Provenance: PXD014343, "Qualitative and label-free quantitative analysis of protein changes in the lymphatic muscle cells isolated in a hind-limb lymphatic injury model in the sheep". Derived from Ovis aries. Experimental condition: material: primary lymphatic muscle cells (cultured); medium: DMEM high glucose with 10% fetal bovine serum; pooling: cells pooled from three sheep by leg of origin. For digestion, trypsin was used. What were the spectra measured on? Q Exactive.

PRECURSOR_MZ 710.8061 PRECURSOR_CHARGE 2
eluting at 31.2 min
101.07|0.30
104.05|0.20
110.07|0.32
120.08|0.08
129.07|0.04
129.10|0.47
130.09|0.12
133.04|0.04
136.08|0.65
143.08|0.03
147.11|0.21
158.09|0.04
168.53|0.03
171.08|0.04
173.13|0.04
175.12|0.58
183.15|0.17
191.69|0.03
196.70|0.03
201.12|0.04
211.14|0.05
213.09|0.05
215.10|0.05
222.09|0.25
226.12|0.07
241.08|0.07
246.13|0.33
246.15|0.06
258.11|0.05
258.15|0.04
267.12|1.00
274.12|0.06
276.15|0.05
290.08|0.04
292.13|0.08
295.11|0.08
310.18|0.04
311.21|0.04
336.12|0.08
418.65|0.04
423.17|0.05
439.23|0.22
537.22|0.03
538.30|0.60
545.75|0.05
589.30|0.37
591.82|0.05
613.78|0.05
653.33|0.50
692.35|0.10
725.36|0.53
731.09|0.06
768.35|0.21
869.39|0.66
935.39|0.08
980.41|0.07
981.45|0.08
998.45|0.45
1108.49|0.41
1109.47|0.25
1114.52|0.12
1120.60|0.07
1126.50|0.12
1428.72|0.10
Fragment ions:
y1 +R: 175.12
y3 +TY: 439.23
y4 +V: 538.30
y5 +D: 653.33
y6 +D: 768.35
y7 +T: 869.39
y8 +E: 998.45
y9 +Q: 1126.50
b2 +MY: 295.11
b3 +Q: 423.17
y1-NH3: 158.09
y9-H2O: 1108.49
y9-NH3: 1109.47
a2: 267.12
int(VT-CO): 173.13
int(VT): 201.12
int(DV): 215.10
int(QE): 258.11
int(YQ): 292.13
Imm-Q: 101.07
Imm-M: 104.05
Imm-Y: 136.08
Proposed sequence: MYQETDDVTYR - 99%
Molecular formula: C60H89N15O23S
Calculated monoisotopic mass: 1419.5976 Da
Share of listed intensity explained: 58%
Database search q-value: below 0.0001
Protein match: Aspartyl/asparaginyl beta-hydroxylase (JEQ12_019319, A0A836A166)
Location: 249-259
Order not shown by the fragments: M1-Y2, T9-Y10